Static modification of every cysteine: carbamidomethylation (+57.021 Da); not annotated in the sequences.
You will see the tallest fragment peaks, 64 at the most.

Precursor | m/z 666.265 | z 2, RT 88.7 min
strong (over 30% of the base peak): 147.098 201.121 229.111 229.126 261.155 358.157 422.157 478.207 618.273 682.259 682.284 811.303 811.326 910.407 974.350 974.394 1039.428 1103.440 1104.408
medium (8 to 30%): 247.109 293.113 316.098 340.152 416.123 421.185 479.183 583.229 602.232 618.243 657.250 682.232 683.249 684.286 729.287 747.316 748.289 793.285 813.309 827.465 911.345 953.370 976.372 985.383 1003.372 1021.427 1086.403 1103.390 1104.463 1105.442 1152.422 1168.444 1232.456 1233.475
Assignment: VEEYEGM[+15.9949]GCNK
P(correct): 99%
Alternatives: nothing close
PTMs: oxidation on M7; Elemental formula: C53H82N14O22S2; Calculated monoisotopic mass: 1330.5170 Da; Bond coverage: 7 of 10
Identified fragments:
m/z 201.121: a2
m/z 261.155: y2
m/z 340.152: b3-H2O
m/z 358.157: b3
m/z 421.185: y3
m/z 422.157: int. EEY
m/z 478.207: y4
m/z 479.183: y8-NH3^2
m/z 657.250: p-H2O^2
m/z 682.259: y6
m/z 793.285: y7-H2O
m/z 811.303: y7
m/z 911.345: b8
m/z 1232.456: y10

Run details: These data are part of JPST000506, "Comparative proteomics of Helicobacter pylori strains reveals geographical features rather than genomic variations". Conditions of this sample: organism: Helicobacter pylori. Protein cleavage by trypsin.